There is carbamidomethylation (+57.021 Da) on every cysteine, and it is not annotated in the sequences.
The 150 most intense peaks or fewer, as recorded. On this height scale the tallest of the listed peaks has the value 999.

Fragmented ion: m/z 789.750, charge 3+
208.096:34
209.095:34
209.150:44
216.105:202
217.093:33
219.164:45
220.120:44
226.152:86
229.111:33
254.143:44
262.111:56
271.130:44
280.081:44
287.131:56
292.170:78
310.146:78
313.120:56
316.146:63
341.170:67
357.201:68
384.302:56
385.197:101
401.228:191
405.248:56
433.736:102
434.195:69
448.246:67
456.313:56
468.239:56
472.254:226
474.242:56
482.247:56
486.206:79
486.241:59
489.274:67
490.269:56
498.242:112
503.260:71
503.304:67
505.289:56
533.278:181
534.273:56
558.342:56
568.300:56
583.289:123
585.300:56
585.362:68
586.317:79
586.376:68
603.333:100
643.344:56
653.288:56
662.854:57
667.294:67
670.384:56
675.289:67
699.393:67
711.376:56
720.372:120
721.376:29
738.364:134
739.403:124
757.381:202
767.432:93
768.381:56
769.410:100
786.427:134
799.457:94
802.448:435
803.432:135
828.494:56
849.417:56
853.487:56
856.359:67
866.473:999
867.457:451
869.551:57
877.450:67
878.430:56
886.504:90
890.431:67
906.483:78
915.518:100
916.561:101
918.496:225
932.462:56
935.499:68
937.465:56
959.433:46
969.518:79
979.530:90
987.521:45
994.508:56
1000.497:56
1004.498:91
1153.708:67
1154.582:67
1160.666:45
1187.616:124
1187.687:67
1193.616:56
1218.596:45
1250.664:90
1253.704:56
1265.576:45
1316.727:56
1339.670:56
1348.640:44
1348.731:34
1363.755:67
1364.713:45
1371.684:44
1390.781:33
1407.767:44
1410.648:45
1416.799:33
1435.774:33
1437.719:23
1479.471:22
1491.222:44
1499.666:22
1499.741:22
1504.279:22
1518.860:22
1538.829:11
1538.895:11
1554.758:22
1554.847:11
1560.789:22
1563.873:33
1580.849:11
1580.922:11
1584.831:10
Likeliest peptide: FATNVPGVFAIGDVIPGPM[+15.9949]LAHK
Match probability: 0.90
Modifications: oxidation on M19
Intensity explained: 28%
Bonds covered: 9 of 22
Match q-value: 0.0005
Taxon: Corchorus olitorius
Neutral mass: 2366.228 Da
Order not shown by the fragments: F1-N4, P6-V8, F9-A10, D13-V14, G17-K23
Peak assignments:
mz,ion
866.47,y8
472.25,int. PGVFA
533.28,b5
786.43,b8
583.29,int. PGPM[+15.9949]LA
433.74,y8^2
385.20,y7^2
769.41,y7
1004.50,b10
1250.66,y12
979.53,y9
292.17,a3
434.20,b4
1363.76,y13
534.27,b5 iso1
768.38,b8-H2O
849.42,y8-NH3
490.27,y9^2
1193.62,y11
987.52,b10-NH3
1371.68,b14-NH3
1563.87,y15-H2O
1416.80,y14-H2O
1580.85,b16-H2O

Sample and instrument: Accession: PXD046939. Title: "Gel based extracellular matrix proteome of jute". Derived from Corchorus olitorius. The sample: strain: O-4; material: seedling. The digesting enzyme was trypsin. The measurements were made on TripleTOF 6600.